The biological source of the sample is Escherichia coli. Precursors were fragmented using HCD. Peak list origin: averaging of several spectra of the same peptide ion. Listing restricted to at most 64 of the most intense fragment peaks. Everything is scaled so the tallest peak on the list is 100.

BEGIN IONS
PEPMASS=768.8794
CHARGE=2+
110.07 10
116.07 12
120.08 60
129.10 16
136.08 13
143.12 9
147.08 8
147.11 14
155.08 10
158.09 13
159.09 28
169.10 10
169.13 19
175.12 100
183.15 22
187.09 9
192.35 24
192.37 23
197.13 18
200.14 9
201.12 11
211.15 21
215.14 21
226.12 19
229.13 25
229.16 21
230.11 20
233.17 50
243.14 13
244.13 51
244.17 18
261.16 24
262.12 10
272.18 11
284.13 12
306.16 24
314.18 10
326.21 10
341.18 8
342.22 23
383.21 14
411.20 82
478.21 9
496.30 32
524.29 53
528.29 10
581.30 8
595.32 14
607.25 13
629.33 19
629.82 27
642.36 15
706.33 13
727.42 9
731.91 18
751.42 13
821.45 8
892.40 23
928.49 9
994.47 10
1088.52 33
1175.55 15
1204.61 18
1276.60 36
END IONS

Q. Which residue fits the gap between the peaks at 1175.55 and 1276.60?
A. Observed 101.05, residue mass 101.05, matched to threonine (T).

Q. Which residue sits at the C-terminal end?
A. Arginine, i.e. R.

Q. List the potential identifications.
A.
* FITSPVWVEGDMR, firm

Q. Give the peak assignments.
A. y1 at 175.12, y2 at 306.16, y4 at 478.21, y5 at 607.25, y6 at 706.33, y7 at 892.40, y9 at 1088.52, y10 at 1175.55, y11 at 1276.60, b2 at 261.16, y1-NH3 at 158.09, b5-H2O at 528.29, a2 at 233.17, internal PVW at 383.21, imm F at 120.08, imm W at 159.09

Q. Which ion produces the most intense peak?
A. It is y1 at m/z 175.12: the last residue (R), charge 1+.

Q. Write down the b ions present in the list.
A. b2.